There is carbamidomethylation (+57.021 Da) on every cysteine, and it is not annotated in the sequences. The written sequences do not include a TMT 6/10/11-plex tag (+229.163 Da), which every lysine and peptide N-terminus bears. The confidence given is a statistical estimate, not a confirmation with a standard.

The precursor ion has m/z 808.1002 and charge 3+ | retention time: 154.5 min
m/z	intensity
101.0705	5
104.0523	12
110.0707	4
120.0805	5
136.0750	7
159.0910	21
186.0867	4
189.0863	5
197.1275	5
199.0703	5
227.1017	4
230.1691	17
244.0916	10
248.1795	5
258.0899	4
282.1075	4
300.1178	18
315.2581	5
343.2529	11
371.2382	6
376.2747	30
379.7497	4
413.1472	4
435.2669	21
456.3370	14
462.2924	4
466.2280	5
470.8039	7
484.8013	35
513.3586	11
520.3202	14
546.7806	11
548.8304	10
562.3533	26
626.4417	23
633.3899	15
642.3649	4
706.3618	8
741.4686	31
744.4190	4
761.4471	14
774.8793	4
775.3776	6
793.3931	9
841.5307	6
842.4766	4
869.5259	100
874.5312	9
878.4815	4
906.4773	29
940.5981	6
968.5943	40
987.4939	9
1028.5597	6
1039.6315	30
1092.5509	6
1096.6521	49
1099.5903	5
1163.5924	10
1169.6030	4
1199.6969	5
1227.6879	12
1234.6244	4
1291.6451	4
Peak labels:
376.2747 y1
562.3533 y2
633.3899 y3
761.4471 y4
874.5312 y5
706.3618 b4
793.3931 b5
906.4773 b6
1092.5509 b7
1163.5924 b8
1234.6244 b9
1291.6451 b10
744.4190 y4-NH3
642.3649 b4-CH4SO
775.3776 b5-H2O
842.4766 b6-CH4SO
1028.5597 b7-CH4SO
1099.5903 b8-CH4SO
878.4815 a6
101.0705 immonium Q
104.0523 immonium M
159.0910 immonium W
230.1691 cleaved tag
Hits:
1. TM(+15.99)LDSLWAAGQELQAWK | 99%
PTMs: oxidation on M2 | Elemental formula: C104[13C]8H174N24[15N]2O31S | Calculated mass: 2421.2768 Da | Precursor mass error: +0.8 ppm | Share of listed intensity explained: 31% | Source protein: Triokinase/FMN cyclase (TKFC, A0ABI8AB51) | Organism: Felis catus | Measured neutral mass: 2421.279 Da

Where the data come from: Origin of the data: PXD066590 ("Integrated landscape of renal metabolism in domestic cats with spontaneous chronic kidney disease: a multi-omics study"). Organism: Felis catus. Recorded for this sample: material: kidney cortex. The peptides result from digestion with trypsin. Acquisition instrument: Orbitrap Fusion Lumos.